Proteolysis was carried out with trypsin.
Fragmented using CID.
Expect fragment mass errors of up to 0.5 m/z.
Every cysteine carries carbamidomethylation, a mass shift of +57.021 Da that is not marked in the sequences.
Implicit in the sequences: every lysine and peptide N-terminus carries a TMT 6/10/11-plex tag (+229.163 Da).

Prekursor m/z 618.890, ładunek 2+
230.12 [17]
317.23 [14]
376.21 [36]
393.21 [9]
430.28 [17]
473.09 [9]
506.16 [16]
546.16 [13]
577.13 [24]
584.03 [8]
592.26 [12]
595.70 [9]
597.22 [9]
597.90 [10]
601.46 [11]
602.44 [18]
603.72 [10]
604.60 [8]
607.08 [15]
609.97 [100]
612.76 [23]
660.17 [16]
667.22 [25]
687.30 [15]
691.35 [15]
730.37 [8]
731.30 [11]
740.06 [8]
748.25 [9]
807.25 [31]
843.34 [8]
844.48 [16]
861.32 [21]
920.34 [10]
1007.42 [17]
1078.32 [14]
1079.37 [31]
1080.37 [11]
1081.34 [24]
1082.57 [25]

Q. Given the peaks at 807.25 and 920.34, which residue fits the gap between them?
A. Observed 113.09, residue mass 113.08, matched to leucine or isoleucine (L/I).

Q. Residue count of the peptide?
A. 7 amino acid residues.

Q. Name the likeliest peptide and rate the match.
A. SIFNGLK (firm)

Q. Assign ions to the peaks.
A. 317.23 is b1; 376.21 is y1; 430.28 is b2; 546.16 is y3; 577.13 is b3; 609.97 is prec-18(2+); 660.17 is y4; 691.35 is b4; 730.37 is b5-18; 731.30 is b5-17; 748.25 is b5; 807.25 is y5; 843.34 is b6-18; 861.32 is b6; 920.34 is y6

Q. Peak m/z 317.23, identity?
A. m/z 317.23 is labelled b1, which refers to the first residue (S), charge 1+.

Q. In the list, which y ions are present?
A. y1, y3, y4, y5 and y6.

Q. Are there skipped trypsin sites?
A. It has none.